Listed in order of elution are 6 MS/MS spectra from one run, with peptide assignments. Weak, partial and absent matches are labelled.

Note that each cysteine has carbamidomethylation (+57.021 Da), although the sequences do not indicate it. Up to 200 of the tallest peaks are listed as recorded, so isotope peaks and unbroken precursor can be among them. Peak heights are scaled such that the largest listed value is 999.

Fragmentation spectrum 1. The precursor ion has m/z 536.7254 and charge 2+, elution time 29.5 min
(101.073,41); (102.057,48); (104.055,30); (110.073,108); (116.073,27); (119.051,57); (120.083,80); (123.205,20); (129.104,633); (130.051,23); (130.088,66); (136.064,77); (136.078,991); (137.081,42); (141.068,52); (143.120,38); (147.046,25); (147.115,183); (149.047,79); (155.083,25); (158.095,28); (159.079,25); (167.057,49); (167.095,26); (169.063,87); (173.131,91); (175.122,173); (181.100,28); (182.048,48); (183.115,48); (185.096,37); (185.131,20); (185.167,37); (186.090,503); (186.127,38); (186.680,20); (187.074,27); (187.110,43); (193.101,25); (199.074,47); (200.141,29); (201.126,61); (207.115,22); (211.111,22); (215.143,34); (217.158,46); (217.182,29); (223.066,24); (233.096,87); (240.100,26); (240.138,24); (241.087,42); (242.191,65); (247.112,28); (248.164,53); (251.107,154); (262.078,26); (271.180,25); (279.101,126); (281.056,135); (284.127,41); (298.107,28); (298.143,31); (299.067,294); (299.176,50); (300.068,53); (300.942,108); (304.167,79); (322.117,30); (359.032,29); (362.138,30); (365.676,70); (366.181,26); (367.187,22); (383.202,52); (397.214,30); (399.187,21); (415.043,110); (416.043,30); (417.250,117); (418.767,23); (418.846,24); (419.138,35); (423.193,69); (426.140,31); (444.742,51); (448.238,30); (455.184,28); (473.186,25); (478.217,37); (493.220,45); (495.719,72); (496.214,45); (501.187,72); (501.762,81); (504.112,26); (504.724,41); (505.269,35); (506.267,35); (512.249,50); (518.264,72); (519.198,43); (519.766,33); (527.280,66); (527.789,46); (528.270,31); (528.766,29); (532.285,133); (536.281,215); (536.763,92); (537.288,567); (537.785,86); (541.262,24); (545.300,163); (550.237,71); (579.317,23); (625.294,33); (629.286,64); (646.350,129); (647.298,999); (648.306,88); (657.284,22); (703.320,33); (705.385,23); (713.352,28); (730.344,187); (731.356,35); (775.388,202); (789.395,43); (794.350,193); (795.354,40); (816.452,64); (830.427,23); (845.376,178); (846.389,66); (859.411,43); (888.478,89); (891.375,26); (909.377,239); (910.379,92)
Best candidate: YDM[+15.9949]DDIER - 0.99
Formula: C43H65N11O19S
Protein match: Glutamyl-tRNA reductase (hemA, A0A1D2KTM0)
Explained peaks: {"102.057": "immonium E", "104.055": "immonium M", "136.078": "immonium Y", "137.081": "immonium Y isotope", "158.095": "y1-NH3", "175.122": "y1", "251.107": "a2", "279.101": "b2", "304.167": "y2", "362.138": "b3-CH4SO", "417.250": "y3", "423.193": "y7-CH4SO++", "426.140": "b3", "455.184": "y7++", "504.724": "parent-CH4SO++", "532.285": "y4", "730.344": "y6-CH4SO", "794.350": "y6", "795.354": "y6 isotope", "845.376": "y7-CH4SO", "891.375": "y7-H2O", "909.377": "y7", "910.379": "y7 isotope"}

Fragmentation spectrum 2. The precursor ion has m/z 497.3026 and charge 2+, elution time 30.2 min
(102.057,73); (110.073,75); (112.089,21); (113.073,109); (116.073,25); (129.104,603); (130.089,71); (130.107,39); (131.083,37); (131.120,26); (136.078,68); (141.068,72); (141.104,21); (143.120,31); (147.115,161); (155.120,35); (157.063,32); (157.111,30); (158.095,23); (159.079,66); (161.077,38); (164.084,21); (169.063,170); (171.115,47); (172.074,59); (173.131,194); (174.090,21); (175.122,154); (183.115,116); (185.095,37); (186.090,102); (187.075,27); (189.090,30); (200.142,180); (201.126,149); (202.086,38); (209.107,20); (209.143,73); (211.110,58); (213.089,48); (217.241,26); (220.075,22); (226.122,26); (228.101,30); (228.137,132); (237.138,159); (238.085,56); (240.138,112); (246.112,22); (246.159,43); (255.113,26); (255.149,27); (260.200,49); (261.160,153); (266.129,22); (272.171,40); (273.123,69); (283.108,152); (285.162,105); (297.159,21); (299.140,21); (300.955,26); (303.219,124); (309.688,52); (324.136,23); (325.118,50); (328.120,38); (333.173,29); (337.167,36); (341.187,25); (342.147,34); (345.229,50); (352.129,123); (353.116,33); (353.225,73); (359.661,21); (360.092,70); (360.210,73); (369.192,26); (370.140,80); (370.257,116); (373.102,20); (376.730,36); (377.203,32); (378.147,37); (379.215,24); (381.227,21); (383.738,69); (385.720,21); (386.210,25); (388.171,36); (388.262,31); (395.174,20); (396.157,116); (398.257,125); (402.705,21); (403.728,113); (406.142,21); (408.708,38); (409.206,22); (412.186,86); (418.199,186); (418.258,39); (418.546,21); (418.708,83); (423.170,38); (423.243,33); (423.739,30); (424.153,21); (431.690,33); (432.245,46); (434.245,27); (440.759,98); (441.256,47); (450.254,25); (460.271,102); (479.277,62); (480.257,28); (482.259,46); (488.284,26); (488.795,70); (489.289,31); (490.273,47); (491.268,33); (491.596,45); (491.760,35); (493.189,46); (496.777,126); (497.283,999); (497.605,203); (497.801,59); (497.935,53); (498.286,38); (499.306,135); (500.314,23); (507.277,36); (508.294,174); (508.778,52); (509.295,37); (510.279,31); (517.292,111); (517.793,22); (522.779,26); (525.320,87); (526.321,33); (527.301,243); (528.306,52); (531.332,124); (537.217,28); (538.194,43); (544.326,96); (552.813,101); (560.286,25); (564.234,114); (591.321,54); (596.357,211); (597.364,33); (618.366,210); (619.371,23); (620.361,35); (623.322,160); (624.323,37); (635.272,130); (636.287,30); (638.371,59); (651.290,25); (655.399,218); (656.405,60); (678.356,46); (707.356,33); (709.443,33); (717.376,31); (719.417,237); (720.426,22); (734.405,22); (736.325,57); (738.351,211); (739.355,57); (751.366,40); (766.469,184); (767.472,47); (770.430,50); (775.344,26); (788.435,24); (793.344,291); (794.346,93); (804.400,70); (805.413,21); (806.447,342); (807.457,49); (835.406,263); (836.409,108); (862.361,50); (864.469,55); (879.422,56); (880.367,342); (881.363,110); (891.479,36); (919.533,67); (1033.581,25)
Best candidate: LNGLAHQIK - 0.90
Formula: C44H76N14O12
Protein match: ATP synthase subunit delta (atpH, A0A1D2JXZ1)
Explained peaks: {"110.073": "immonium H", "129.104": "y1-H2O", "130.089": "y1-NH3", "130.107": "y1-H2O isotope", "147.115": "y1", "200.142": "a2", "211.110": "b2-NH3", "228.137": "b2", "260.200": "y2", "285.162": "b3", "383.738": "y7++", "388.262": "y3", "432.245": "y8-NH3++", "440.759": "y8++", "488.795": "parent-NH3++", "508.294": "y4-NH3", "509.295": "y4-NH3 isotope", "525.320": "y4", "526.321": "y4 isotope", "596.357": "y5", "597.364": "y5 isotope", "709.443": "y6", "717.376": "b7-NH3", "734.405": "b7", "766.469": "y7", "767.472": "y7 isotope"}
Probably co-isolated: RAGIEKPDDYVAR (3+, m/z 497.27): y1 175.122, y2 246.159, y3 345.229, b4 398.257, b5 527.301, y5 623.322, b6 655.399, y6 738.351, y7 835.406

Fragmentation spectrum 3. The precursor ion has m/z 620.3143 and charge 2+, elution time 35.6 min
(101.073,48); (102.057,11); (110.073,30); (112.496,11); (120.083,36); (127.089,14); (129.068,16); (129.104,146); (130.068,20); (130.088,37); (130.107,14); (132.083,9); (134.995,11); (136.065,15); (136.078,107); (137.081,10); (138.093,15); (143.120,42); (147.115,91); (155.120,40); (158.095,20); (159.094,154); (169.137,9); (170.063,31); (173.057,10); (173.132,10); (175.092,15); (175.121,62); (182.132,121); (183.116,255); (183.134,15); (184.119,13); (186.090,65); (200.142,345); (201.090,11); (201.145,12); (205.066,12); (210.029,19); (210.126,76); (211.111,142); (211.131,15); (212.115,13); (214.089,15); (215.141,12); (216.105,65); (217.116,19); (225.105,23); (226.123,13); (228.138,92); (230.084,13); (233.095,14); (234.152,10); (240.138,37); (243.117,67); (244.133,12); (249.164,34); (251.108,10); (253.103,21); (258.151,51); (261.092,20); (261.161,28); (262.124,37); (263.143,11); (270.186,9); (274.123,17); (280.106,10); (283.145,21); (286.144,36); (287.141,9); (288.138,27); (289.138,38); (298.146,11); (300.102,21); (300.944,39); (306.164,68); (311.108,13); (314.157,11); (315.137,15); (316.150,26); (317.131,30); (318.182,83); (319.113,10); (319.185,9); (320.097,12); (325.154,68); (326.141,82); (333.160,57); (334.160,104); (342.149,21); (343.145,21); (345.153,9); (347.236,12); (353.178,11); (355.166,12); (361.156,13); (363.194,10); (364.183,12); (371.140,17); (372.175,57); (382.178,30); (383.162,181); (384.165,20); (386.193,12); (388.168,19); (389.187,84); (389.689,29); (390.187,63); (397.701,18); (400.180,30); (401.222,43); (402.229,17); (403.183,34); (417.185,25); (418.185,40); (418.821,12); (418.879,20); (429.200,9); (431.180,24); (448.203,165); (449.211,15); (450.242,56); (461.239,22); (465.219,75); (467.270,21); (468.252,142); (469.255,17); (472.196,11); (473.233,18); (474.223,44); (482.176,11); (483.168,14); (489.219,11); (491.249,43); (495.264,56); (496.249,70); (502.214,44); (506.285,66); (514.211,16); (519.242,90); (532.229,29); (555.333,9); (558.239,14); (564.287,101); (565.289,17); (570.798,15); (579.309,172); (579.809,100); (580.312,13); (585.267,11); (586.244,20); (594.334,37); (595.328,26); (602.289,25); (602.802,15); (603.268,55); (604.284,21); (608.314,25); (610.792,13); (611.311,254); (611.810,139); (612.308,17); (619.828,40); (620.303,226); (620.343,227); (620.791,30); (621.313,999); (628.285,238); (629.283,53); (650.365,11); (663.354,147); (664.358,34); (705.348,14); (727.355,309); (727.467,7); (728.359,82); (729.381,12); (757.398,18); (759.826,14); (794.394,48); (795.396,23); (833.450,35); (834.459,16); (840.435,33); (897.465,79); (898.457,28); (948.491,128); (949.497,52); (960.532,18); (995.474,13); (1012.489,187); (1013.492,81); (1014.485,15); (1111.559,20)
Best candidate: QVDGIVYM[+15.9949]GNK - 0.99
Formula: C53H86N14O18S
Protein match: Catabolite control protein A (ccpA, A0A1D2KYW2)
Explained peaks: {"101.073": "a1", "129.104": "y1-H2O", "130.088": "y1-NH3", "130.107": "y1-H2O isotope", "136.078": "immonium Y", "137.081": "immonium Y isotope", "147.115": "y1", "173.057": "internal DG", "200.142": "a2", "201.145": "a2 isotope", "205.066": "internal M[+15.9949]G", "210.126": "b2-H2O", "211.111": "b2-NH3", "211.131": "b2-H2O isotope", "212.115": "b2-NH3 isotope", "228.138": "b2", "244.133": "y2-NH3", "261.161": "y2", "263.143": "internal VY", "270.186": "internal GIV", "286.144": "internal DGI", "311.108": "internal YM[+15.9949]", "318.182": "y3", "319.113": "internal M[+15.9949]GN", "319.185": "y3 isotope", "325.154": "b3-H2O", "326.141": "b3-NH3", "364.183": "y6++", "382.178": "b4-H2O", "383.162": "b4-NH3", "384.165": "b4-NH3 isotope", "401.222": "y4-CH4SO", "402.229": "y4-CH4SO isotope", "465.219": "y4", "482.176": "internal YM[+15.9949]GN", "495.264": "b5-H2O", "496.249": "b5-NH3", "564.287": "y5-CH4SO", "565.289": "y5-CH4SO isotope", "594.334": "b6-H2O", "611.311": "parent-H2O++", "611.810": "parent-H2O++ isotope", "612.308": "parent-H2O++ 2nd isotope", "628.285": "y5", "629.283": "y5 isotope", "663.354": "y6-CH4SO", "664.358": "y6-CH4SO isotope", "727.355": "y6", "728.359": "y6 isotope", "757.398": "b7-H2O", "840.435": "y7", "897.465": "y8", "948.491": "y9-CH4SO", "949.497": "y9-CH4SO isotope", "995.474": "y9-NH3", "1012.489": "y9", "1013.492": "y9 isotope", "1111.559": "y10"}

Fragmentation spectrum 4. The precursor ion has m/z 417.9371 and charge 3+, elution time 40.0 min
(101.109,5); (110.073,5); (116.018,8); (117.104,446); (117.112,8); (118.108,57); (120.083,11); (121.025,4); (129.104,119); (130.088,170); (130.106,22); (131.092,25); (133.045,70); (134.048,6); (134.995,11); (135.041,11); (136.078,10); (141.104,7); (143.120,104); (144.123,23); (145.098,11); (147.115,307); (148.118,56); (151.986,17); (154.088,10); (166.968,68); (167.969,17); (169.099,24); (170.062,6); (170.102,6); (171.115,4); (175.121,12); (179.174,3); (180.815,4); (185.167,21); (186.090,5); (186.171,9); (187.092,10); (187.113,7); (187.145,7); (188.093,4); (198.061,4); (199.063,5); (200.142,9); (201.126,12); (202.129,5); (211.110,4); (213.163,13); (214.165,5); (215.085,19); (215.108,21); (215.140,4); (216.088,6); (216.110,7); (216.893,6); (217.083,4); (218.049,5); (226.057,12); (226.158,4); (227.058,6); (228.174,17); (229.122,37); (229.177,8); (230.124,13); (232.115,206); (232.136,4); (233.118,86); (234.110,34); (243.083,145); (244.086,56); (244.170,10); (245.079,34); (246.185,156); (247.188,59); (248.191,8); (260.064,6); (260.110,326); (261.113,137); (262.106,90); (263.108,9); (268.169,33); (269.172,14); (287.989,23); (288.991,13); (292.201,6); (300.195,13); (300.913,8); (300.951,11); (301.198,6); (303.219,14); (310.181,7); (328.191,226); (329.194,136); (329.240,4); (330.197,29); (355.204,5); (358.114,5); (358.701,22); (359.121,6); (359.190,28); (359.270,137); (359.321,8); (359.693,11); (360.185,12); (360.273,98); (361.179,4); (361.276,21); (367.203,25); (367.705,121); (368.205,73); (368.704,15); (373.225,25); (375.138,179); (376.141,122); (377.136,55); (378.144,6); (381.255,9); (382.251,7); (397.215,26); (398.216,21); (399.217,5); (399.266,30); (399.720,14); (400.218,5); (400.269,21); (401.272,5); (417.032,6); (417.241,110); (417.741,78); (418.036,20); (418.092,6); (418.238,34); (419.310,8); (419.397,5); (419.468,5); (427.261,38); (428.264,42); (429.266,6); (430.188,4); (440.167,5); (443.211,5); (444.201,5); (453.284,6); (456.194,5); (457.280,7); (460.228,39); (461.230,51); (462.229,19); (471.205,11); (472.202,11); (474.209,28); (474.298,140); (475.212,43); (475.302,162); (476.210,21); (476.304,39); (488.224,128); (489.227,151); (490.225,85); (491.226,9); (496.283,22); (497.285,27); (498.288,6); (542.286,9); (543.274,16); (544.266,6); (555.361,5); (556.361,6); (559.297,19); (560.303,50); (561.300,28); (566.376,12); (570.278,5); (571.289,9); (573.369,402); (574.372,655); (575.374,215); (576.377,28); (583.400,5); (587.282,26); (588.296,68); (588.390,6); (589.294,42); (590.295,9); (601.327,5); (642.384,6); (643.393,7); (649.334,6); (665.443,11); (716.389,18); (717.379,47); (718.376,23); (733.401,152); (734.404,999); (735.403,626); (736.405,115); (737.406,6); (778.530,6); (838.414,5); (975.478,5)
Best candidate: unknown

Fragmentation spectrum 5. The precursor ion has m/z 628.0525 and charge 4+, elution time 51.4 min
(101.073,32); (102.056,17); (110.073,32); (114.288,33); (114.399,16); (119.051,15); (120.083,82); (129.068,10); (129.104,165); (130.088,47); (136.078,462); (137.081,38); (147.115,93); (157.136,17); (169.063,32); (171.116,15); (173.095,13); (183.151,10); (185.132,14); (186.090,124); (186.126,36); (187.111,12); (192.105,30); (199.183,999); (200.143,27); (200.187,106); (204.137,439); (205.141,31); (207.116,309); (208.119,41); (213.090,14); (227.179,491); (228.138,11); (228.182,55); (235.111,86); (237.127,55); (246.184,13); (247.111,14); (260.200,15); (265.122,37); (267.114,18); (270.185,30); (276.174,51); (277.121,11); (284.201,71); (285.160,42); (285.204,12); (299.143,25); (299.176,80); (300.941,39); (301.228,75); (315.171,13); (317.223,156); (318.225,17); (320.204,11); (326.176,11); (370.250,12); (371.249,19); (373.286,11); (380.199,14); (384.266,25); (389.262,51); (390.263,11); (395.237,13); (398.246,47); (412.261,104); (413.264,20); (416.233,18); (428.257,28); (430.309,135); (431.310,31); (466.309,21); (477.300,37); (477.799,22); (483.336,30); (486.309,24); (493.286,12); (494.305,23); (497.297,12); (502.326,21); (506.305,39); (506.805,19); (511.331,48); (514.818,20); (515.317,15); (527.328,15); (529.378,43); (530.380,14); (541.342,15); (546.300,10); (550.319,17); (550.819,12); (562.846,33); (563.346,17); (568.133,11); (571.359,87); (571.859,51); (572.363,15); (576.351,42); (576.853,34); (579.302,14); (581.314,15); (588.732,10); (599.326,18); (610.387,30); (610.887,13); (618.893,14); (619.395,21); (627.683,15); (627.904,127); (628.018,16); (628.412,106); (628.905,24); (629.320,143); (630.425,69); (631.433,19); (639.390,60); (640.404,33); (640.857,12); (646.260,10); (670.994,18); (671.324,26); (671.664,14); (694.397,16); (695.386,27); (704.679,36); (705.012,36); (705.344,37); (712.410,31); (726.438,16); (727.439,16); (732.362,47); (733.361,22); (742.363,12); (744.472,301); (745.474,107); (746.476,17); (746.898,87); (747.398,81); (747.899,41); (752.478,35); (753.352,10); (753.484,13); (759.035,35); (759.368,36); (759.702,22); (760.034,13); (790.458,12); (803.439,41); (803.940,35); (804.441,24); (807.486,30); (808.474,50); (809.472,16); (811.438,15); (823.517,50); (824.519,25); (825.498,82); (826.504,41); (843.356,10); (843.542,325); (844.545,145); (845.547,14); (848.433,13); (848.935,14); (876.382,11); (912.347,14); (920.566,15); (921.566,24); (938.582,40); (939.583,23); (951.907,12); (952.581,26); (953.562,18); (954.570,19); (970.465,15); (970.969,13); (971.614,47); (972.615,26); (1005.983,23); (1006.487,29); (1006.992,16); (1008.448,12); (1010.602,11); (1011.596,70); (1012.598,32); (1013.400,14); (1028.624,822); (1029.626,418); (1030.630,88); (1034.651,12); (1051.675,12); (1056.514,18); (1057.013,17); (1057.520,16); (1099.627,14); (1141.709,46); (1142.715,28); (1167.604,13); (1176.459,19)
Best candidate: AYYTADEHENTDFEAIHELIK - 0.99
Formula: C112H161N27O39
Protein match: Ribosomal protein L11 methyltransferase (prmA, A0A1D2L8J4)
Explained peaks: {"102.056": "immonium E", "110.073": "immonium H", "120.083": "immonium F", "129.104": "y1-H2O", "130.088": "y1-NH3", "136.078": "immonium Y", "137.081": "immonium Y isotope", "147.115": "y1", "207.116": "a2", "208.119": "a2 isotope", "235.111": "b2", "260.200": "y2", "320.204": "y5++", "373.286": "y3", "412.261": "y7++", "502.326": "y4", "550.319": "y9++", "550.819": "y9++ isotope", "599.326": "y10-NH3++", "639.390": "y5", "670.994": "y17+++", "671.324": "y17+++ isotope", "671.664": "y17+++ 2nd isotope", "704.679": "y18+++", "705.012": "y18+++ isotope", "705.344": "y18+++ 2nd isotope", "752.478": "y6", "753.484": "y6 isotope", "759.035": "y19+++", "759.368": "y19+++ isotope", "759.702": "y19+++ 2nd isotope", "760.034": "y19+++ 3rd isotope", "823.517": "y7", "824.519": "y7 isotope", "848.433": "y14++", "848.935": "y14++ isotope", "970.465": "y16++", "970.969": "y16++ isotope", "1005.983": "y17++", "1006.487": "y17++ isotope", "1006.992": "y17++ 2nd isotope", "1056.514": "y18++", "1057.013": "y18++ isotope", "1057.520": "y18++ 2nd isotope", "1099.627": "y9"}
Probably co-isolated: LLGQVNTVLIGK (2+, m/z 627.90): y2 204.137, b2 227.179, b3 284.201, y3 317.223, y4 430.309, b5 511.331, y5 529.378, y6 630.425, y7 744.472, b8 825.498, y8 843.542, b9 938.582, y10 1028.624, y11 1141.709

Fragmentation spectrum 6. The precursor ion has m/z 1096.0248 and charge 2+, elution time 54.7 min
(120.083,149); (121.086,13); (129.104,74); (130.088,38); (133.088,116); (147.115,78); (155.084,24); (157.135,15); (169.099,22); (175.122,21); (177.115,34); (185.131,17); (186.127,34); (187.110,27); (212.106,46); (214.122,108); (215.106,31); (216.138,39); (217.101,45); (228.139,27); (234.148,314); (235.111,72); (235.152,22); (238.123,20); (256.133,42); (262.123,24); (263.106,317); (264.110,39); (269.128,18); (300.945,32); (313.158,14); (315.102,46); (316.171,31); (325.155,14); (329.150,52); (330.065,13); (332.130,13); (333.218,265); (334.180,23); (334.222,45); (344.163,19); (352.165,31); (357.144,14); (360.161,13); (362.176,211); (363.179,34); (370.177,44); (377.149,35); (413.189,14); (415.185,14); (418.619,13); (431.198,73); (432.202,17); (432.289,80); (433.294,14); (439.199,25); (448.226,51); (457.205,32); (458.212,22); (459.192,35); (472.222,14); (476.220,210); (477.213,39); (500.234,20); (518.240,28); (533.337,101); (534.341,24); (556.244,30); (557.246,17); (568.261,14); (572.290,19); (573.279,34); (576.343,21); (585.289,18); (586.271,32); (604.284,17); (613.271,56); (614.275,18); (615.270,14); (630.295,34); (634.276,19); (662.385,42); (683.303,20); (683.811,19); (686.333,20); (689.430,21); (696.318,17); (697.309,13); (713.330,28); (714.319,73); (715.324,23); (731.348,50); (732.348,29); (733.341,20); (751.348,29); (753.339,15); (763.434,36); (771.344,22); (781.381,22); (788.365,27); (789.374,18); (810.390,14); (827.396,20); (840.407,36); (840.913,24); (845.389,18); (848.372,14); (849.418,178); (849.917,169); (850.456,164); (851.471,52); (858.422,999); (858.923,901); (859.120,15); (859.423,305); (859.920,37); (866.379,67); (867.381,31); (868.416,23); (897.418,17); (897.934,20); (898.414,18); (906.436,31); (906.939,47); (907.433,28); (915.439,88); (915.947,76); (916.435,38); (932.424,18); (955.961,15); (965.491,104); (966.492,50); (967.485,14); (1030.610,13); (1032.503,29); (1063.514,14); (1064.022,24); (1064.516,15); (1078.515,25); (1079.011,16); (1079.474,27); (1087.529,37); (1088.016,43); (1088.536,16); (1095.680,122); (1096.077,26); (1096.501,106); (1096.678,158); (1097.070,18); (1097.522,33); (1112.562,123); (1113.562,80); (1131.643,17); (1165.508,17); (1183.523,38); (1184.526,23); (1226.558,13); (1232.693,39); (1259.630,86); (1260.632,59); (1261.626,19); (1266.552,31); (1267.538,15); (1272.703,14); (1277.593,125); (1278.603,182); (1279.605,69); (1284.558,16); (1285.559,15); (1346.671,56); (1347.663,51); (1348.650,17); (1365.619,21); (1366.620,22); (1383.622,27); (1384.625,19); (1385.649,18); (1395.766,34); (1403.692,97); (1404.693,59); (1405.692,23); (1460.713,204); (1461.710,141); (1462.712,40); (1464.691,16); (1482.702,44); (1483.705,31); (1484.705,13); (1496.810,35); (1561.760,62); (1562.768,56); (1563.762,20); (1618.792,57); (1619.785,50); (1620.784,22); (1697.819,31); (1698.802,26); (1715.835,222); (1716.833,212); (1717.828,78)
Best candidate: FDVNPGTGGSFFDSTETVVSK - 0.99
Formula: C97H143N23O35
Explained peaks: {"120.083": "immonium F", "121.086": "immonium F isotope", "129.104": "y1-H2O", "130.088": "y1-NH3", "147.115": "y1", "155.084": "internal PG", "169.099": "internal VS-H2O", "186.127": "internal VN-CO", "187.110": "internal VS", "212.106": "internal NP", "214.122": "internal VN", "215.106": "internal DV", "216.138": "y2-H2O", "234.148": "y2", "235.111": "a2", "235.152": "y2 isotope", "238.123": "internal PGT-H2O", "256.133": "internal PGT", "263.106": "b2", "264.110": "b2 isotope", "269.128": "internal NPG", "313.158": "internal PGTG", "329.150": "internal DVN", "333.218": "y3", "334.180": "a3", "334.222": "y3 isotope", "344.163": "b3-H2O", "362.176": "b3", "363.179": "b3 isotope", "370.177": "internal NPGT", "432.289": "y4", "433.294": "y4 isotope", "448.226": "a4", "459.192": "b4-NH3", "476.220": "b4", "533.337": "y5", "534.341": "y5 isotope", "556.244": "b5-NH3", "557.246": "b5-NH3 isotope", "573.279": "b5", "613.271": "b6-NH3", "614.275": "b6-NH3 isotope", "630.295": "b6", "662.385": "y6", "713.330": "b7-H2O", "714.319": "b7-NH3", "715.324": "b7-NH3 isotope", "731.348": "b7", "732.348": "b7 isotope", "763.434": "y7", "771.344": "b8-NH3", "781.381": "y15++", "788.365": "b8", "789.374": "b8 isotope", "845.389": "b9", "849.418": "y17-H2O++", "849.917": "y17-H2O++ isotope", "850.456": "y8", "858.422": "y17++", "858.923": "y17++ isotope", "859.423": "y17++ 2nd isotope", "859.920": "y17++ 3rd isotope", "906.436": "y18-H2O++", "906.939": "y18-NH3++", "907.433": "y18-NH3++ isotope", "915.439": "y18++", "915.947": "y18++ isotope", "932.424": "b10", "965.491": "y9", "966.492": "y9 isotope", "1087.529": "parent-NH3++", "1112.562": "y10", "1113.562": "y10 isotope", "1226.558": "b12", "1259.630": "y11", "1260.632": "y11 isotope", "1261.626": "y11 2nd isotope", "1346.671": "y12", "1347.663": "y12 isotope", "1403.692": "y13", "1404.693": "y13 isotope", "1405.692": "y13 2nd isotope", "1460.713": "y14", "1461.710": "y14 isotope", "1462.712": "y14 2nd isotope", "1561.760": "y15", "1562.768": "y15 isotope", "1563.762": "y15 2nd isotope", "1618.792": "y16", "1619.785": "y16 isotope", "1620.784": "y16 2nd isotope", "1697.819": "y17-H2O", "1698.802": "y17-NH3", "1715.835": "y17", "1716.833": "y17 isotope", "1717.828": "y17 2nd isotope"}

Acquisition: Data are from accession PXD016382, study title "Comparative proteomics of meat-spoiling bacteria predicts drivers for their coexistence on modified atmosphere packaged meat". Experimental condition: material: bacterial cells; medium: meat simulation medium; time: exponential growth phase. The enzyme used for digestion was trypsin. Spectra were recorded on Q Exactive HF-X using HCD fragmentation.